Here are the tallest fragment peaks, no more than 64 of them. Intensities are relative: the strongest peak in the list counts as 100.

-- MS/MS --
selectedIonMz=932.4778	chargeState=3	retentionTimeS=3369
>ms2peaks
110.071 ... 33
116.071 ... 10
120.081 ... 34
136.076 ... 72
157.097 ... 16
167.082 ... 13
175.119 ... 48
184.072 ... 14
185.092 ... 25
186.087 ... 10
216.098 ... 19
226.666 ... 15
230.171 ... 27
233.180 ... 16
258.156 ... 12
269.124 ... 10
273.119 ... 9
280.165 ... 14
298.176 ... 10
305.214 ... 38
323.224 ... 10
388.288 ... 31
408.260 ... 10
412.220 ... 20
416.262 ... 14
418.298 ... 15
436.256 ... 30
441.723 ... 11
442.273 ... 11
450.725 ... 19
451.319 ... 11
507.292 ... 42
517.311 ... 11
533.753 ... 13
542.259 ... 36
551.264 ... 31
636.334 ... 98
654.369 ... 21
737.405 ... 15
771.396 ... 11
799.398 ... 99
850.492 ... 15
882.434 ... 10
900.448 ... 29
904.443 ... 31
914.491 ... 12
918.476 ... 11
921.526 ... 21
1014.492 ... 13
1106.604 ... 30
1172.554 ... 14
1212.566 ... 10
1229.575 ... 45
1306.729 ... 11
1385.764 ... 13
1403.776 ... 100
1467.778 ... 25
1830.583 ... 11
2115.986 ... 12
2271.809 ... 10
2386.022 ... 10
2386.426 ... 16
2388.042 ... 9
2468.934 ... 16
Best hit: [+304.2071]-MAEYTNSAGVPSLNAALM[+15.9949]HTLQR
Certainty: 0.99
Precursor mass error: +1.8 ppm
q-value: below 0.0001
From protein: Golgi SNAP receptor complex member 1 (GOSR1, O95249)
Position in protein: 88-110
Organism: Homo sapiens
Measured neutral mass: 2794.412 Da
Order taken from the database: S7-A8, P11-A16, L17-M18, L21-Q22
Marked peaks: 1403.776 [y13-64], 799.398 [b4], 636.334 [b3], 136.076 [Y immonium], 175.119 [y1], 1229.575 [b9], 507.292 [b2], 305.214 [cleaved tag], 110.071 [H immonium], 436.256 [b1], 1106.604 [y10-64], 900.448 [b5], 1467.778 [y13], 185.092 [int PS], 654.369 [y5], 921.526 [y8-64], 412.220 [int PSLN], 216.098 [int TN], 157.097 [int GV], 737.405 [y6-64], 850.492 [y7-64], 1172.554 [b8], 280.165 [int PSL-18], 416.262 [y3], 1014.492 [b6], 167.082 [int PS-18], 914.491 [y7], 517.311 [y4], 1306.729 [y12-64], 298.176 [int PSL], 408.260 [a1], 1212.566 [b9-17], 186.087 [int NA], 882.434 [b5-18], 273.119 [int NSA]

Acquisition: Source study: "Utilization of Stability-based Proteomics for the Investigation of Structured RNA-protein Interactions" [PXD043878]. The sample derives from Homo sapiens. Experimental condition: strain: LNCaP; material: nuclear lysate. Proteolytic enzyme: trypsin. Data were collected with HCD fragmentation on Orbitrap Exploris 480.